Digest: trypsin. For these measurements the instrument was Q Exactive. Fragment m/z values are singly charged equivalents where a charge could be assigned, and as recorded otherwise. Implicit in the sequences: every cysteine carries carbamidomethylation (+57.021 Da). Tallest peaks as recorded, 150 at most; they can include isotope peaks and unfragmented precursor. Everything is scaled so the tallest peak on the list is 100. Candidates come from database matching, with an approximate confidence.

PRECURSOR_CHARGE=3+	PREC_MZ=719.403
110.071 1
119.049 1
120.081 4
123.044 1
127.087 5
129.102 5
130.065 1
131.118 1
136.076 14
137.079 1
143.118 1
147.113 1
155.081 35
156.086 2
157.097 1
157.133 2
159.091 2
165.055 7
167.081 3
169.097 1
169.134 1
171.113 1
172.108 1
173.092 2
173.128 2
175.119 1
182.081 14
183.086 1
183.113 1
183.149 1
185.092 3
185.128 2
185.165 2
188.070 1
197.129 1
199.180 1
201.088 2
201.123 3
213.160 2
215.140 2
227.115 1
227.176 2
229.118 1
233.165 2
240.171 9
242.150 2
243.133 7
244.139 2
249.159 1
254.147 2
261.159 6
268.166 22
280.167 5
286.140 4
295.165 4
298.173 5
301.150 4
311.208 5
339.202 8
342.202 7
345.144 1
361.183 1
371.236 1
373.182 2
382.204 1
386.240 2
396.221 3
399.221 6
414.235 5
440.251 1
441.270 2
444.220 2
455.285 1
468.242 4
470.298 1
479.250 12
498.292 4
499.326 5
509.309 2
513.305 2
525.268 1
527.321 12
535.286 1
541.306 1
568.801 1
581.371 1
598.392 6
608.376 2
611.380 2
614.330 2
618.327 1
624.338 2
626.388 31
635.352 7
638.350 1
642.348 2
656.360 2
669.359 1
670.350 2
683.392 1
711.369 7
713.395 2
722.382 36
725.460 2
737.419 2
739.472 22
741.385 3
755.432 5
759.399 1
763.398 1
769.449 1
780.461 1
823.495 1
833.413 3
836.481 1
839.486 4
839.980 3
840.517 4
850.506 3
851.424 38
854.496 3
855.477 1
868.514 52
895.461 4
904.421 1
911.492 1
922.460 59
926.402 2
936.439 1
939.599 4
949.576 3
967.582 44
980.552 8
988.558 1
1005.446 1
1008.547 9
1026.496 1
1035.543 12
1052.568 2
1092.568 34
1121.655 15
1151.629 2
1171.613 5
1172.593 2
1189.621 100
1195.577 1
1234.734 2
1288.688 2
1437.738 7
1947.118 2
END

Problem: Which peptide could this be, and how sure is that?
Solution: KGDLLVLEVPGLAESRPSLY
Conf.: very high, 99%

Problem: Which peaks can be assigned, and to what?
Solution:
- y1, 182.081
- y2, 295.165
- y4, 479.250
- y5, 635.352
- y6, 722.382
- y7, 851.424
- y8, 922.460
- y9, 1035.543
- y10, 1092.568
- y11, 1189.621
- y12, 1288.688
- b3, 301.150
- b4, 414.235
- b5, 527.321
- b6, 626.388
- b7, 739.472
- b8, 868.514
- b9, 967.582
- b11, 1121.655
- b12, 1234.734
- b16(2+), 839.486
- y5-NH3, 618.327
- y7-H2O, 833.413
- y11-H2O, 1171.613
- y11-NH3, 1172.593
- b2-NH3, 169.097
- b4-H2O, 396.221
- b5-H2O, 509.309
- b6-H2O, 608.376
- b8-H2O, 850.506
- b9-H2O, 949.576
- a4, 386.240
- a5, 499.326
- a6, 598.392
- a8, 840.517
- precursor-H2O(3+), 713.395
- internal PG-CO, 127.087
- internal GL-CO, 143.118
- internal PG, 155.081
- internal PS-CO, 157.097
- internal LA-CO, 157.133
- internal PS-H2O, 167.081
- internal VP-CO, 169.134
- internal GL, 171.113
- internal AE-CO, 173.092
- internal SL-CO, 173.128
- internal SL-H2O, 183.113
- internal PS, 185.092
- internal LA, 185.128
- internal LV-CO, 185.165
- internal VP, 197.129
- internal LL-CO, 199.180
- internal AE, 201.088
- internal SL, 201.123
- internal LV, 213.160
- internal LE-CO, 215.140
- internal LL, 227.176
- internal DL, 229.118
- internal GLA, 242.150
- internal LE, 243.133
- internal SR, 244.139
- internal VPG, 254.147
- internal PGL, 268.166
- internal GDL, 286.140
- internal PGLA, 339.202
- internal DLL, 342.202
- internal ESR, 373.182
- internal GDLL, 399.221
- internal DLLV, 441.270
- internal AESR, 444.220
- internal LVLE, 455.285
- internal PGLAE, 468.242
- imm Y, 136.076
- imm Y iso1, 137.079
- internal PG iso1, 156.086
- y1 iso1, 183.086
- b16(2+) iso1, 839.980

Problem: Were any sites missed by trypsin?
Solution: The sequence shows 1: after K1.

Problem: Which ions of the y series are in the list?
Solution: y1, y2, y4, y5, y6, y7, y8, y9, y10, y11 and y12.